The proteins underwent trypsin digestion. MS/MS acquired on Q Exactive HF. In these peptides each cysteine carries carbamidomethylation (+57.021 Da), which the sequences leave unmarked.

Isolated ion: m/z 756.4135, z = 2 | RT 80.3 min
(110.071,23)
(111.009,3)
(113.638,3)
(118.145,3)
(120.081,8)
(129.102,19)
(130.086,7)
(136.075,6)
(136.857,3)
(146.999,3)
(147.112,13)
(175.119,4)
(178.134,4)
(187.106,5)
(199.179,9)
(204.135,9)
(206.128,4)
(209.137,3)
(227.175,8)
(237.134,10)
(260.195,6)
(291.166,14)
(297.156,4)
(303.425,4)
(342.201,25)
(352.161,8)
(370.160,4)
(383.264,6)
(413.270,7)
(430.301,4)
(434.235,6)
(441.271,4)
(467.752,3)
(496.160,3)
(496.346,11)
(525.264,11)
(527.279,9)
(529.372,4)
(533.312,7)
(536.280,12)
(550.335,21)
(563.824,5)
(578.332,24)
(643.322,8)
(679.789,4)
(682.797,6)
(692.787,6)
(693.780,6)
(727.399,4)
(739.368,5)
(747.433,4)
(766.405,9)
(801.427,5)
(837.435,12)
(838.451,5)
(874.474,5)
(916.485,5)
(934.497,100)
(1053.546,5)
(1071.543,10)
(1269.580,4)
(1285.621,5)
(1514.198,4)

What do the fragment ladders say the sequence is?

The precursor ion (m/z 756.4135, charge 2+) has a neutral mass of 1510.812 Da.

Beginning at water plus a proton (19.018), read the y ions from the C-terminus:
y1 147.112: +128.094 = K
y2 204.135: +57.023 = G
y3 291.166: +87.031 = S
y5 525.264: +234.098 = a mass that would fit A + Y, or F + S, or H + P
y(n) 766.405: +241.141 = a mass that would fit L/I + Q
y(n) 837.435: +71.030 = A
y(n) 934.497: +97.062 = P
y(n) 1071.543: +137.046 = H
Gap between the last y ion and the whole peptide (MH+): 440.28 = residues not identified by this step

With a proton (1.007) as the starting point, the b ladder from the N-terminus reads:
b2 227.175: +226.168 = maybe L/I + L/I
b3 342.201: +115.026 = D
b4 441.271: +99.070 = V
b5 578.332: +137.061 = H
b(n) 874.474: +296.142 = residues not identified by this step

The complement of y 766.405 lies 128.05 from b 874.474: a mass that would fit Q, or A + G
The complement of y 525.264 lies 113.09 from b 874.474: L/I

Result: (226.168 Da)DVHPA(128.05 Da)L(234.098 Da)SGK, incomplete where a mass is shown. L is written for L/I.

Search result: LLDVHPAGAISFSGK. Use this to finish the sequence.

The gap of 226.168 is LL, calculated 226.168.
The gap of 128.05 is GA, calculated 128.059.
The gap of 234.098 is SF, calculated 234.100.
The peptide's calculated mass is 1510.814 Da.

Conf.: 99%
What each peak is: 110.071 [imm. H] | 120.081 [imm. F] | 129.102 [y1-H2O] | 130.086 [y1-NH3] | 147.112 [y1] | 187.106 [y2-NH3] | 199.179 [a2] | 204.135 [y2] | 209.137 [internal VH-CO] | 227.175 [b2] | 237.134 [internal VH] | 291.166 [y3] | 297.156 [internal PAGA] | 342.201 [b3] | 352.161 [internal DVH] | 441.271 [b4] | 467.752 [y10(2+)] | 525.264 [y5] | 527.279 [y11-H2O(2+)] | 536.280 [y11(2+)] | 550.335 [a5] | 578.332 [b5] | 643.322 [y13(2+)] | 766.405 [y8] | 837.435 [y9] | 874.474 [b9] | 916.485 [y10-H2O] | 934.497 [y10] | 1053.546 [y11-H2O] | 1071.543 [y11]